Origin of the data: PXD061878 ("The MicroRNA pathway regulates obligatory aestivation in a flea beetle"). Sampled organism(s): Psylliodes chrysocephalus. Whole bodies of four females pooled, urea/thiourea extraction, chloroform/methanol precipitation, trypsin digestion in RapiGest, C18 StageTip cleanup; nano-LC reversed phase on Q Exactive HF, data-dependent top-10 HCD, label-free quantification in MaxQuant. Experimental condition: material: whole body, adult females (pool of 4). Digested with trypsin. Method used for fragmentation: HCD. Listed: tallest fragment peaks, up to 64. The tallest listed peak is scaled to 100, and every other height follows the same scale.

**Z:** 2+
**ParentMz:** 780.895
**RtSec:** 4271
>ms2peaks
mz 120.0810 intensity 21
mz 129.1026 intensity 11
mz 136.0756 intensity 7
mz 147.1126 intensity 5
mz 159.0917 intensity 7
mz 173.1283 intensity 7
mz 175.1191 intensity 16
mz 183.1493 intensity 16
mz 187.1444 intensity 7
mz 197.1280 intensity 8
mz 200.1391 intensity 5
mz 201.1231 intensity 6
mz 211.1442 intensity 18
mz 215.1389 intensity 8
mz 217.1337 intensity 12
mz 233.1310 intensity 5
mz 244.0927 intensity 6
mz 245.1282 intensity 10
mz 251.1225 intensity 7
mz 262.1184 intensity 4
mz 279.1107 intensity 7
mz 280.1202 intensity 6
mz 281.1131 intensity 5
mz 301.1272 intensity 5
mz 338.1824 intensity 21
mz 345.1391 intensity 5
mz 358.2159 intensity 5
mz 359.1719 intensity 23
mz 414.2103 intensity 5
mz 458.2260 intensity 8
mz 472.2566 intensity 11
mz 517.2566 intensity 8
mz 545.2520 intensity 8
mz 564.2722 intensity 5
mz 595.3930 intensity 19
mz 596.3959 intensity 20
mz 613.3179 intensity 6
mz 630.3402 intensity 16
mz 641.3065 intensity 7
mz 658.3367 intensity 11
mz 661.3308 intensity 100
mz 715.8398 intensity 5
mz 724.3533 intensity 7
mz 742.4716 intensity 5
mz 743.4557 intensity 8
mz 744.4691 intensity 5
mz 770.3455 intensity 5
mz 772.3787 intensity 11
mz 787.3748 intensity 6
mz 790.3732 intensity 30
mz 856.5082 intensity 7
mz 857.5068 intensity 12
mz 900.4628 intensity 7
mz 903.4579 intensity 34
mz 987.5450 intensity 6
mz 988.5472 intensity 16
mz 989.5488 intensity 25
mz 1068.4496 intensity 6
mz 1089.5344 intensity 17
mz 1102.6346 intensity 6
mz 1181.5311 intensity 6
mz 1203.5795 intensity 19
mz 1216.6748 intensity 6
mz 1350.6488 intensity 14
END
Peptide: LPFNWLEPPEYR
Reliability: almost certain
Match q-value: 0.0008
Termini: one end was not made by the enzyme
Labelled peaks: y1 175.1191; y2 338.1824; y4 564.2722; y5 661.3308; y6 790.3732; y7 903.4579; y8 1089.5344; y9 1203.5795; y10 1350.6488; y11++ 724.3533; b2 211.1442; b3 358.2159; b4 472.2566; b5 658.3367; b7 900.4628; y11-NH3++ 715.8398; b5-NH3 641.3065; a2 183.1493; a5 630.3402; parent-NH3++ 772.3787; internal PF-CO 217.1337; internal PF 245.1282; internal FN 262.1184; internal NW 301.1272; internal PFN 359.1719; internal PFNW 545.2520; internal PFNWLE 787.3748; immonium F 120.0810; immonium Y 136.0756; immonium W 159.0917